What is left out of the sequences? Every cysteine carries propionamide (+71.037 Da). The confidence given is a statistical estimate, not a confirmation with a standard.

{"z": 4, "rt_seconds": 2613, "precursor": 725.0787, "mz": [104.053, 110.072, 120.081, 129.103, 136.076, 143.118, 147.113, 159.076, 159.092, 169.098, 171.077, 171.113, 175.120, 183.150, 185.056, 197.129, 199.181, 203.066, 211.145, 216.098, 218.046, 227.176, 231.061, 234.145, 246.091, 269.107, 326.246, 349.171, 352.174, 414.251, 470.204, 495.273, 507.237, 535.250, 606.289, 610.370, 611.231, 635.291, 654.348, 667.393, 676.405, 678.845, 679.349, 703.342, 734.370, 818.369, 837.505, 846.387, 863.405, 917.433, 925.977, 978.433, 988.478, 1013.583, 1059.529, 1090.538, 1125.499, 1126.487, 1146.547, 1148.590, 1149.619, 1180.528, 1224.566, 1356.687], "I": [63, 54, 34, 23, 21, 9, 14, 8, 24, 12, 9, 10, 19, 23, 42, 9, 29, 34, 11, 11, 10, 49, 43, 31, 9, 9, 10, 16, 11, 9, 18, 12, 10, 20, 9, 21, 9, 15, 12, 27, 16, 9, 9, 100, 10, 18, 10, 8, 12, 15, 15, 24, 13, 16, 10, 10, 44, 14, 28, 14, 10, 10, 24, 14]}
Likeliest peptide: DDMNTSDMHPFIHPLSAAVDPAWDSK
P(correct): 99%
Monoisotopic mass: 2896.2796 Da
Precursor error: +2.1 ppm
Matched intensity: 58%
Backbone bonds with an ion: 13 of 25
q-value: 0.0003
Observed mass: 2896.286 Da
Peak assignments:
Imm-M 104.053
Imm-H 110.072
Imm-F 120.081
y1-H2O+ 129.103
int(AV-CO) 143.118
y1+ 147.113
int(SA) 159.076
Imm-W 159.092
int(PA) 169.098
int(AV) 171.113
int(PL-CO) 183.150
a2+ 203.066
int(PL) 211.145
int(NT) 216.098
b2+ 231.061
y2+ 234.145
int(MN) 246.091
int(MH) 269.107
y3+ 349.171
y6++ 352.174
int(DPAW) 470.204
int(HPFI) 495.273
y4+ 535.250
y5+ 606.289
y13++ 678.845
y13++ iso1 679.349
y6+ 703.342
y7+ 818.369
y8+ 917.433
y17++ 925.977
y9+ 988.478
y11+ 1146.547
y13+ 1356.687

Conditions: Protein digestion was performed with trypsin. What were the spectra measured on? Q Exactive.